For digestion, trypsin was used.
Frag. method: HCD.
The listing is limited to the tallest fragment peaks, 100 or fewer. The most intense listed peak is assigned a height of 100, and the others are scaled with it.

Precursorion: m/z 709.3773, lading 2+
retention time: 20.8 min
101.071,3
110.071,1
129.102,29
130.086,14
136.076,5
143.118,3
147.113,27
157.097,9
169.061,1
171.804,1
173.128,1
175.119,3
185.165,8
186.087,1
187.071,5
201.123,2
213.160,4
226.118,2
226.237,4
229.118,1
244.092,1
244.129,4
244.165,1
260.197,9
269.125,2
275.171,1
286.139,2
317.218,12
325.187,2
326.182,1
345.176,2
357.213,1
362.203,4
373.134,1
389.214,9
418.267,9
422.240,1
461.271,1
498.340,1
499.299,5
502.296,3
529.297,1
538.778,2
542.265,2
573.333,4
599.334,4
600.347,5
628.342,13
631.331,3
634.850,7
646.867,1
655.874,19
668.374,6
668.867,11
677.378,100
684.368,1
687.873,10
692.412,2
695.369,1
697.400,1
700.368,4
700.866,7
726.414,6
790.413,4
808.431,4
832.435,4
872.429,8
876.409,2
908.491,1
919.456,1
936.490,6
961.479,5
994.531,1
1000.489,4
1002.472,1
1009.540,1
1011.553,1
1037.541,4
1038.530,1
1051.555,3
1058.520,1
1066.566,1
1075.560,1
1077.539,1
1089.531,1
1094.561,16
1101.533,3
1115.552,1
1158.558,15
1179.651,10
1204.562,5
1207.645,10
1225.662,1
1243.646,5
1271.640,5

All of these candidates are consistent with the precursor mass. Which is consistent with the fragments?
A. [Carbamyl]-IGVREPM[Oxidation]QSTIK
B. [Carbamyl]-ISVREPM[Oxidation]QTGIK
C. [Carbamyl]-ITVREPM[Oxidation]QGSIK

B. Per candidate, the matched b and y ions number 6 for A, 17 for B and 7 for C.

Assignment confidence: 0.85
Ions assigned: 101.071 immonium Q | 129.102 a1 | 130.086 y1-NH3 | 147.113 y1 | 157.097 b1 | 226.118 b2-H2O | 244.129 b2 | 260.197 y2 | 317.218 y3 | 325.187 b3-H2O | 418.267 y4 | 499.299 b4 | 529.297 y5-NH3 | 542.265 b9-H2O 2+ | 599.334 y11-CH4SO 2+ | 600.347 a5 | 628.342 b5 | 631.331 y11 2+ | 677.378 p-CH4SO 2+ | 700.368 p-H2O 2+ | 700.866 p-NH3 2+ | 726.414 y7-CH4SO | 790.413 y7 | 808.431 b7-CH4SO | 872.429 b7 | 919.456 y8 | 936.490 b8-CH4SO | 1000.489 b8 | 1011.553 y9-CH4SO | 1037.541 b9-CH4SO | 1075.560 y9 | 1094.561 b10-CH4SO | 1101.533 b9 | 1158.558 b10 | 1207.645 b11-CH4SO | 1243.646 y11-H2O | 1271.640 b11